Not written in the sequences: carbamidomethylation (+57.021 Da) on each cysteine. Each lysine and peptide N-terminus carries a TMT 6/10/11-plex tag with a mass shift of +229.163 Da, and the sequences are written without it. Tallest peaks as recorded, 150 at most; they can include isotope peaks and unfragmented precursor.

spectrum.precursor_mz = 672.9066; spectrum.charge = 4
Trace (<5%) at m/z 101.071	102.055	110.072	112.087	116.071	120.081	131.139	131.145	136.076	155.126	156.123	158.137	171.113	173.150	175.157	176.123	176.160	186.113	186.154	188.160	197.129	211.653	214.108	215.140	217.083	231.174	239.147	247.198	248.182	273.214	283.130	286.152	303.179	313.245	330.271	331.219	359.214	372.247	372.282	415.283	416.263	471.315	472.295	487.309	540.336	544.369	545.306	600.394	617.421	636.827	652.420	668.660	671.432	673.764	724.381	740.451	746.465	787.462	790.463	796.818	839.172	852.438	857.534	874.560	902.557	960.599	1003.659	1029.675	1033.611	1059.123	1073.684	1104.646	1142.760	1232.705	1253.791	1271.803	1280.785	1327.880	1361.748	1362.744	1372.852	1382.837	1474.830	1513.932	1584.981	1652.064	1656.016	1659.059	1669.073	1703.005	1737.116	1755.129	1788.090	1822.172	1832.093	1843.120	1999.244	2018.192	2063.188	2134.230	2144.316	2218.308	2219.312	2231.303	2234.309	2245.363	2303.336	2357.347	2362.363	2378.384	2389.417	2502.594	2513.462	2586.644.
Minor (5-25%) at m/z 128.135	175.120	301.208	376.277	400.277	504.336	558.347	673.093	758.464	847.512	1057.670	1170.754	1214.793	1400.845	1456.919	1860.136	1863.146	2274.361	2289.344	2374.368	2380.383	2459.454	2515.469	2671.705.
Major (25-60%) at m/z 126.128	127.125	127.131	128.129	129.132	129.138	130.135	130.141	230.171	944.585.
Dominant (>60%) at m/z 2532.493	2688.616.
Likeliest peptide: AVASLSVKLEQAMKEIQR, near certain
PTMs: only the fixed ones | Theoretical neutral mass: 2687.5976 Da | Error: -0.1 ppm | Backbone bonds with an ion: 17 of 17 | Source protein: Nucleoprotein TPR (TPR, P12270) | Location: 450-467 | Protein's organism: Homo sapiens | Observed mass: 2687.597 Da | Order not fixed by the main ion series: none
Fragment matches: [(2688.616, "parent"), (129.132, "reporter"), (127.131, "reporter"), (128.129, "reporter"), (126.128, "reporter"), (130.141, "reporter"), (130.135, "reporter"), (230.171, "tag ion"), (127.125, "reporter"), (129.138, "reporter"), (128.135, "reporter"), (175.120, "y1"), (301.208, "b1"), (1214.793, "b8"), (558.347, "b4"), (2289.344, "y16"), (758.464, "b6"), (400.277, "b2"), (1456.919, "b10"), (416.263, "y3"), (1232.705, "y8"), (273.214, "a1"), (471.315, "b3"), (2018.192, "y13"), (740.451, "b6-H2O"), (1474.830, "y10"), (1584.981, "b11"), (1104.646, "y7"), (231.174, "tag ion 13C"), (1361.748, "y9"), (101.071, "imm Q"), (372.282, "a2"), (2218.308, "y15"), (1327.880, "b9"), (286.152, "y2-NH3"), (1656.016, "b12"), (1832.093, "y11"), (540.336, "b4-H2O"), (102.055, "imm E"), (2144.316, "b14"), (1362.744, "y9 13C"), (131.139, "reporter"), (303.179, "y2"), (112.087, "imm R-NH3"), (131.145, "reporter"), (2219.312, "y15 13C"), (857.534, "b7"), (176.123, "y1 13C"), (1033.611, "y6"), (902.557, "y5"), (545.306, "y4")]

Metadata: The biological material was derived from Homo sapiens. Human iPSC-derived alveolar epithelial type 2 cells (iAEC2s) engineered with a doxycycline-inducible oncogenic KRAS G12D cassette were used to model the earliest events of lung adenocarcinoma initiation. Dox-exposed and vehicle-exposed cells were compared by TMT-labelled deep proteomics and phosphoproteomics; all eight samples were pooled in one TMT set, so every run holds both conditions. Recorded for this sample: strain: iPSC line with NKX2-1 GFP and SFTPC tdTomato reporters; material: iPSC-derived alveolar epithelial type 2 cells; genotype: doxycycline-inducible KRAS G12D in AAVS1; extract: whole proteome; tmt mix: doxycycline vs vehicle. The protein sample was treated with trypsin for digestion. Spectra were acquired on Q Exactive HF-X. The software merged each recognised isotope cluster into one peak at charge 1.